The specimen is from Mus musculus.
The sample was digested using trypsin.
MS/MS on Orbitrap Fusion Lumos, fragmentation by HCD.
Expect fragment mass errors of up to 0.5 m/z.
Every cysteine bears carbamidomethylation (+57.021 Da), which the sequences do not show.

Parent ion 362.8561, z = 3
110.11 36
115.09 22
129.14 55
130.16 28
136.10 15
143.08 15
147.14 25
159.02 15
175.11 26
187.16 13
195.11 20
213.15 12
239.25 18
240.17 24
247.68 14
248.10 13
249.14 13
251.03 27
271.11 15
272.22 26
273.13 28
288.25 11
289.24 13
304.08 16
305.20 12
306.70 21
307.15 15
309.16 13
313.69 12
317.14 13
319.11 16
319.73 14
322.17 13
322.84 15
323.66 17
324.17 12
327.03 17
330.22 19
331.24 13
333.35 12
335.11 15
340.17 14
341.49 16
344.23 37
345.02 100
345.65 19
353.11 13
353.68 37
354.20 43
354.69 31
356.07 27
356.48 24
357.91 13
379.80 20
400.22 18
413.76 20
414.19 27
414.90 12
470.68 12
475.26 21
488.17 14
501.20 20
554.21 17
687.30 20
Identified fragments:
y(1)-H2O: 129.14
y(1): 147.14
y(6)^2 or b(7)^2: 344.23
y(7)^2: 379.80
y(3) or b(4): 400.22
y(4): 501.20
b(7) or y(6): 687.30
Peptide matches:
#1 EQAAGETPRK 98%
PTMs: none | Formula: C44H75N15O17 | Calculated monoisotopic mass: 1085.5465 Da | Share of listed intensity explained: 15% | Cleavages seen: 3 of 9 | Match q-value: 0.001 | Source protein: SH2 domain-containing protein 3C (Sh2d3c, Q9QZS8) | Protein's organism: Mus musculus